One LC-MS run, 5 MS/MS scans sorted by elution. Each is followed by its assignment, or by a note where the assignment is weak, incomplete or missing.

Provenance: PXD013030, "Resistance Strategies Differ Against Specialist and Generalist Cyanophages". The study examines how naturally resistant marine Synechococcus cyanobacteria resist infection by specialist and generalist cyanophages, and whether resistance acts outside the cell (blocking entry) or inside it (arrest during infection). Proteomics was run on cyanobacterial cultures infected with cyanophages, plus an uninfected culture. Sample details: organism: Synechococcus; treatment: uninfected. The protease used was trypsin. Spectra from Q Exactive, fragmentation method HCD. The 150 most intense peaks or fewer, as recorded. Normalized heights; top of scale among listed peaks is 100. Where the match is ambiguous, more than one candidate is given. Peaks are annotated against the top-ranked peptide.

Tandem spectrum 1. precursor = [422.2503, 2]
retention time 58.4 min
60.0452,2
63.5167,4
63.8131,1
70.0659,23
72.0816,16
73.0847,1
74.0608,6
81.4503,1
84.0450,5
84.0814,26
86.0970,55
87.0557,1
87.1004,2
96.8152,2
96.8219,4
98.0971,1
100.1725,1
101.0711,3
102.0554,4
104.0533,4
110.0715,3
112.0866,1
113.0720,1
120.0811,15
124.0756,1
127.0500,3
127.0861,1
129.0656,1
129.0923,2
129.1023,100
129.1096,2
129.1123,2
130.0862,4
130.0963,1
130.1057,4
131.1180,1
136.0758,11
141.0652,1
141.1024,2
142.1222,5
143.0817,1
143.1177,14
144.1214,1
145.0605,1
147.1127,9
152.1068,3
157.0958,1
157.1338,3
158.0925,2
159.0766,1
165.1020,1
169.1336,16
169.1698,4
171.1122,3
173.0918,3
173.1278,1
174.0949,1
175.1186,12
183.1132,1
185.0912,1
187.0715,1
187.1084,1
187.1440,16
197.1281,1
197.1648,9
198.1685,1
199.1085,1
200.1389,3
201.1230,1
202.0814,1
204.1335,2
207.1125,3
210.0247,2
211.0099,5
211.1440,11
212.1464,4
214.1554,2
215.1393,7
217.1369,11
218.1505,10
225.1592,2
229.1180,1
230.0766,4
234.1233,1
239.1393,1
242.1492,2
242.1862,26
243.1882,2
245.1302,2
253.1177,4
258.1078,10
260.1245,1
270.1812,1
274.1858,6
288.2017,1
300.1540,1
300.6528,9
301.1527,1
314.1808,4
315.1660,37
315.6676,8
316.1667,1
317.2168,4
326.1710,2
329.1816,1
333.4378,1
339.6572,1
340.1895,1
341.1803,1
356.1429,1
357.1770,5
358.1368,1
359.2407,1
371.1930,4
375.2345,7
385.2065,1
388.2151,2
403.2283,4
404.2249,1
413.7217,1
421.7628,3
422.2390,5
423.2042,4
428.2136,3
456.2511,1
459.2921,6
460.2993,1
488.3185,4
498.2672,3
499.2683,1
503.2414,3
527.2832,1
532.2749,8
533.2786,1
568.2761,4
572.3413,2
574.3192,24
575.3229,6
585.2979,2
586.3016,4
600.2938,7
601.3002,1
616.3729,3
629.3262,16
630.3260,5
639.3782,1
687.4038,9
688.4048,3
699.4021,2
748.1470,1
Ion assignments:
ion	m/z
y1	147.11
y2	218.15
y3	317.22
y5	459.29
y6	574.32
y7	687.40
b1	157.10
b2	270.18
b3	385.21
b5	527.28
y1-NH3	130.09
y2-H2O	200.14
y2-NH3	201.12
a1	129.10
a2	242.19
internal AAV	242.15
internal DAA	258.11
internal LDA	300.15
internal DAAV	357.18
internal LDAA	371.19
immonium V	72.08
immonium K-NH3	84.08
immonium L/I	86.10
immonium V M+1	73.08
immonium L/I M+1	87.10
a2 M+1	243.19
y5 M+1	460.30
y6 M+1	575.32
y7 M+1	688.40
ID: [+57.0215]-VLDAAVAK (likely)

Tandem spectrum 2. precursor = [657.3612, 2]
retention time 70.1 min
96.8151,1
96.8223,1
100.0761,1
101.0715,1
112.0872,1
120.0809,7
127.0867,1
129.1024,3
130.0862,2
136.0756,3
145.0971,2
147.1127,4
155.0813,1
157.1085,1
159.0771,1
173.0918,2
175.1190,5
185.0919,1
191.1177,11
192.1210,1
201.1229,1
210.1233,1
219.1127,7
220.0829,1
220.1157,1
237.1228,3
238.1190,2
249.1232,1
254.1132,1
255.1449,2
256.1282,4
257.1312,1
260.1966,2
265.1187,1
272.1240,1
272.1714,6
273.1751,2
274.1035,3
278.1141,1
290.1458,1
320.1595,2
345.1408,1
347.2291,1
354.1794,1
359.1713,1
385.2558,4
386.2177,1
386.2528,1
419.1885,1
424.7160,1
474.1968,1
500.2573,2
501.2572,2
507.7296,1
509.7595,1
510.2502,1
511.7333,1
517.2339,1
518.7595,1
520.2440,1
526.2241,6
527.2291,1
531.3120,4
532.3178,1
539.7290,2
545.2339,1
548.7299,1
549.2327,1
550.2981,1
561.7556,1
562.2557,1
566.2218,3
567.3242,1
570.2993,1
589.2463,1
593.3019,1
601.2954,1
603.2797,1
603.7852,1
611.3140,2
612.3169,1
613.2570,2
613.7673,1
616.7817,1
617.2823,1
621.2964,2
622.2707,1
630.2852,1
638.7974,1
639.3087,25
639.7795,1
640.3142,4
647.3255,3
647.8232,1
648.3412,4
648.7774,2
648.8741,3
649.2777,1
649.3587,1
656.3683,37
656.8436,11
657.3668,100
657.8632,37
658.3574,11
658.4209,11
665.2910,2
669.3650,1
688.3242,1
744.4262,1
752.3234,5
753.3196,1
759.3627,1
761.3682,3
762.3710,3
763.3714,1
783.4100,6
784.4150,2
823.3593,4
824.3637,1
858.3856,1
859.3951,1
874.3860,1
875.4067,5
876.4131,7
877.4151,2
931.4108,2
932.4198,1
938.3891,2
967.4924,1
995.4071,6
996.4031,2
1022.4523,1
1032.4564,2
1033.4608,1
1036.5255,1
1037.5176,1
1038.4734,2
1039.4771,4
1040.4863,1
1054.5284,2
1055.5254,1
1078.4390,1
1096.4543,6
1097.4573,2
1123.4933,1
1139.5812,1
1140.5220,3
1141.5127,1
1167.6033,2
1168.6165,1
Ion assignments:
ion	m/z
y1	147.11
y2	260.20
y3	347.23
y5	531.31
y7	744.43
b5	570.30
b6	669.37
b7	783.41
b9	967.49
b10	1054.53
b11	1167.60
y1-H2O	129.10
y1-NH3	130.09
b10-H2O	1036.53
b10-H2O^2	518.76
immonium Q	101.07
immonium R-NH3	112.09
y5 M+1	532.32
b7 M+1	784.42
b10 M+1	1055.53
b11 M+1	1168.62
ID: RIGQN[+0.9840]VNPSSIK (toss-up); or RIGQ[+0.9840]NVNPSSIK (long shot)
Positional isomers that this scan does not fully resolve.

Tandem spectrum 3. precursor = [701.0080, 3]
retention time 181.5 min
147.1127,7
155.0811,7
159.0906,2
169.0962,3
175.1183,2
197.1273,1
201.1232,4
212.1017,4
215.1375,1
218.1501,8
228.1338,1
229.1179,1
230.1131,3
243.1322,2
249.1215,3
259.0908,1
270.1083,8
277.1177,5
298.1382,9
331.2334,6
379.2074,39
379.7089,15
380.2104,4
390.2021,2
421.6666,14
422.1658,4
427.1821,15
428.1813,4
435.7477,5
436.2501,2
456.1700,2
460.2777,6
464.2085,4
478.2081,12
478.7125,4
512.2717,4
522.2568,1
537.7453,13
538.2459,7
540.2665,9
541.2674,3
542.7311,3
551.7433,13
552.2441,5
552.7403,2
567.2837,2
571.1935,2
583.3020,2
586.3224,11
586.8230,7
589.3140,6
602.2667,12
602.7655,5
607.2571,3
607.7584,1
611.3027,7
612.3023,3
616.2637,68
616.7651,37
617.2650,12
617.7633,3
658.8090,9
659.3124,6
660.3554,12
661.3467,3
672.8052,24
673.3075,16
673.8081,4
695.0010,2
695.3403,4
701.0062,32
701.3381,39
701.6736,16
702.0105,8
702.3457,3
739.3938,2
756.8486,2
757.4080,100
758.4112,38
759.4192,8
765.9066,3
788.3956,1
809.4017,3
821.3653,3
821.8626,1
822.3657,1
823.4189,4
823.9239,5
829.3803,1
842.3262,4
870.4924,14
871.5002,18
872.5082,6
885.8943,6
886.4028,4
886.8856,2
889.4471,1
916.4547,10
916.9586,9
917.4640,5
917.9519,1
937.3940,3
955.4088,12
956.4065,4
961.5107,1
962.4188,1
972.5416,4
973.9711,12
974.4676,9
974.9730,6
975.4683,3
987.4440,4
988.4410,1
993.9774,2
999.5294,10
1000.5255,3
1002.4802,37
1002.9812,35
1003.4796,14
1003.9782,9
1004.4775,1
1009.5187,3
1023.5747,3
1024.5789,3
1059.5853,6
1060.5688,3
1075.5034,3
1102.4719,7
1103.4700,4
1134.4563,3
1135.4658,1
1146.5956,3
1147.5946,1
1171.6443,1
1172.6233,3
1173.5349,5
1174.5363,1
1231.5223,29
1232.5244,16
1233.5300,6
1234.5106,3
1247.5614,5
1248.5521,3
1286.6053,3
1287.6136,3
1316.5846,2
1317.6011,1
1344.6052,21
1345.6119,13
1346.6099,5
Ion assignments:
ion	m/z
y1	147.11
y2	218.15
y3	331.23
y4	460.28
y5	589.31
y6	660.36
y7	757.41
y7^2	379.21
y8	870.49
y8^2	435.75
y9	999.53
y10	1146.60
y13^2	765.91
y14^2	823.42
y16^2	916.45
y16^3	611.30
y17^2	973.97
y18^2	1002.48
b2	155.08
b3	270.11
b5	456.17
b6	571.19
b8	842.33
b8^2	421.67
b9	955.41
b9^2	478.21
b10	1102.47
b10^2	551.74
b11	1231.52
b11^2	616.26
b12	1344.61
b12^2	672.81
b14^2	756.85
b15^2	821.37
b16^2	885.89
y2-NH3	201.12
y7-H2O	739.39
b9-H2O	937.39
b11-H2O^2	607.26
precursor-H2O^3	695.00
precursor^3	701.01
internal PA	169.10
internal EL-CO	215.14
internal DL	229.12
internal EL	243.13
internal FE-CO	249.12
internal EE	259.09
internal FE	277.12
internal PAE	298.14
internal LFE	390.20
internal PAEE	427.18
internal PAEEL	540.27
y7^2 M+1	379.71
y7^2 M+2	380.21
b8^2 M+1	422.17
internal PAEE M+1	428.18
y8^2 M+1	436.25
b9^2 M+1	478.71
internal PAEEL M+1	541.27
b10^2 M+1	552.24
b11-H2O^2 M+1	607.76
b11^2 M+1	616.77
b11^2 M+2	617.27
b11^2 M+3	617.76
b12^2 M+1	673.31
b12^2 M+2	673.81
precursor-H2O^3 M+1	695.34
precursor^3 M+1	701.34
precursor^3 M+2	701.67
precursor^3 M+3	702.01
y7 M+1	758.41
y7 M+2	759.42
b15^2 M+1	821.86
b15^2 M+2	822.37
y14^2 M+1	823.92
b16^2 M+1	886.40
y16^2 M+1	916.96
y16^2 M+2	917.46
b9 M+1	956.41
y17^2 M+1	974.47
y17^2 M+2	974.97
y17^2 M+3	975.47
y9 M+1	1000.53
y18^2 M+1	1002.98
y18^2 M+2	1003.48
y18^2 M+3	1003.98
b10 M+1	1103.47
y10 M+1	1147.59
b11 M+1	1232.52
b11 M+2	1233.53
b12 M+1	1345.61
b12 M+2	1346.61
ID: PGDGEDRDLFELPAEELAK (near certain)
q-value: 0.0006 | Cleavage: one end was not made by the enzyme | Order not fixed by the main ion series: G4-E5, R7-D8

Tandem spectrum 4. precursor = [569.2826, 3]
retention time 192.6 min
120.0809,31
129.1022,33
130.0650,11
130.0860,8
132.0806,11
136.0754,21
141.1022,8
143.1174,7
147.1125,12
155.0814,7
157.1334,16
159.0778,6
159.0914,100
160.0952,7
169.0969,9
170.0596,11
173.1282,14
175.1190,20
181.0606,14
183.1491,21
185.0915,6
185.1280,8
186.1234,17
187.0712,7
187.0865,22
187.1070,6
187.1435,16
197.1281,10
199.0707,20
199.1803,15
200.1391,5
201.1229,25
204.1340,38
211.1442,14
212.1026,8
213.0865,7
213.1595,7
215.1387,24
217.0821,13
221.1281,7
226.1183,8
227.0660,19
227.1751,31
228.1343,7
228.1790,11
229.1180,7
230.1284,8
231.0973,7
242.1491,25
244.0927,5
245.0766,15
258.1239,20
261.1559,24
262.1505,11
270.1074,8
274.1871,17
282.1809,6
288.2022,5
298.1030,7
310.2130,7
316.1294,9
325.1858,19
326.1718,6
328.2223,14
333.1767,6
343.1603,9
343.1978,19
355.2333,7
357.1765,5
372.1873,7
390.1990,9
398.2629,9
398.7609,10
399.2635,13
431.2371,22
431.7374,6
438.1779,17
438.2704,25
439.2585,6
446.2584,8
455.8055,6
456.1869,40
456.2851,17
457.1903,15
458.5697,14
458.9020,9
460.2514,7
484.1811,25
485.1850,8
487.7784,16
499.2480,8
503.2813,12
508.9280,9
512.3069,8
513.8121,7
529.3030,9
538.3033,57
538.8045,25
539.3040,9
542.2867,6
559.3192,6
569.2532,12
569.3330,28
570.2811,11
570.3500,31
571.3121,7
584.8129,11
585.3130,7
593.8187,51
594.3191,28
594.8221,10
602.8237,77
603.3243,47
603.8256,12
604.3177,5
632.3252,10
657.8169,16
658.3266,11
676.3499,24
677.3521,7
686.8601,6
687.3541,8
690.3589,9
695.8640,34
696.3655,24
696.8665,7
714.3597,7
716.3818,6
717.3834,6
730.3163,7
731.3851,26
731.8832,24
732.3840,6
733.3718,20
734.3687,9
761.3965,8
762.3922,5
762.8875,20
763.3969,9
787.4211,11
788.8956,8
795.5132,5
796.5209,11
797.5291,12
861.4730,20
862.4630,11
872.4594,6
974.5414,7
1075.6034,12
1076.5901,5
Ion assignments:
ion	m/z
y1	147.11
y2	204.13
y3	390.20
y4	503.28
y5	632.33
y6	733.37
y7	861.47
y7^2	431.24
y8^2	487.78
y9	1075.60
y9^2	538.30
y10^2	602.82
y11^2	695.86
y12^2	731.39
y13^2	788.90
b2	245.08
y1-H2O	129.10
y1-NH3	130.09
y2-H2O	186.12
y2-NH3	187.11
y3-H2O	372.19
y3-NH3^2	187.09
y9-H2O^2	529.30
y10-H2O^2	593.82
y11-H2O^2	686.86
y11-NH3^2	687.35
b2-H2O	227.07
b3-H2O	298.10
b4-H2O	484.18
a2	217.08
internal LE[+57.0215]G	357.18
immonium W	159.09
immonium W M+1	160.10
y7^2 M+1	431.74
b4-H2O M+1	485.19
y9^2 M+1	538.80
y9^2 M+2	539.30
y10-H2O^2 M+1	594.32
y10-H2O^2 M+2	594.82
y10^2 M+1	603.32
y10^2 M+2	603.83
y11^2 M+1	696.37
y11^2 M+2	696.87
y12^2 M+1	731.88
y12^2 M+2	732.38
y6 M+1	734.37
ID: EDAWETLKTELE[+57.0215]GK (likely)

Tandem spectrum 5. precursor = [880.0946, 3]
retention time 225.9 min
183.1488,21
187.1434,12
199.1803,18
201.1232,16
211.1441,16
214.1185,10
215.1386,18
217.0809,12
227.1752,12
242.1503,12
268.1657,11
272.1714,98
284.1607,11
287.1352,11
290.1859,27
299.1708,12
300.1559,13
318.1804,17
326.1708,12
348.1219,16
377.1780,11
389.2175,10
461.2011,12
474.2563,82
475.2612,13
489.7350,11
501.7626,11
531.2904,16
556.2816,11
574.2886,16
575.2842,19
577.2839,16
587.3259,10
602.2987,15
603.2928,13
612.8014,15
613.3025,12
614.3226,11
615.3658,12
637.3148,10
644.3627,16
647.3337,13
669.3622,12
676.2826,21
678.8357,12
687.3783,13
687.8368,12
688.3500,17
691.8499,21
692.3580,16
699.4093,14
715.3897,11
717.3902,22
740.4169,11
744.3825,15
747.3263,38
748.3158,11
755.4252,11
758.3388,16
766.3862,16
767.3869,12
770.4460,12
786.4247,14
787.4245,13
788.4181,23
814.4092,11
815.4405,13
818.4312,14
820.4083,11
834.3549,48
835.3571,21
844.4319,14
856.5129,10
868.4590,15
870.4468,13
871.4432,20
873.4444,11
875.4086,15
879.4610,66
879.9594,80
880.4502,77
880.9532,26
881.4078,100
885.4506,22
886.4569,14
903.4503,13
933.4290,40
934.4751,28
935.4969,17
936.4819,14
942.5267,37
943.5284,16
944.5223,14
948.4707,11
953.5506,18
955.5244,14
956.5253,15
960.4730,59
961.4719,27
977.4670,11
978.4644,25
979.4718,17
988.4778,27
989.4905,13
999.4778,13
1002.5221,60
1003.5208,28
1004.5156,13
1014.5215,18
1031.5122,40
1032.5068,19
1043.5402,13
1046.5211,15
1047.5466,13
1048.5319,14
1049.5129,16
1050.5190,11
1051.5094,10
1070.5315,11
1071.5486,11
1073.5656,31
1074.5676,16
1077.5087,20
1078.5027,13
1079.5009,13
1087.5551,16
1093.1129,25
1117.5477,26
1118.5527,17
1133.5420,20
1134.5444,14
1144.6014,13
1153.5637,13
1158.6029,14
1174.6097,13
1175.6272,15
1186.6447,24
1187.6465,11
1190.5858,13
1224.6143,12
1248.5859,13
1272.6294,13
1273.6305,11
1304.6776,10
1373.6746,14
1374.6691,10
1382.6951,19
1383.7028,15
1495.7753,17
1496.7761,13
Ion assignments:
ion	m/z
y6	717.39
y7	818.43
y9	1002.52
y9^2	501.76
y10	1117.55
y11	1248.59
b8	870.45
b9	999.48
b10	1070.53
y16-H2O^2	875.41
b11-H2O	1153.56
b8 M+1	871.44
y9 M+1	1003.52
y9 M+2	1004.52
y10 M+1	1118.55
ID: NPTVLVMDEATAFMDPSTEATLQR as its M+1 isotope (likely)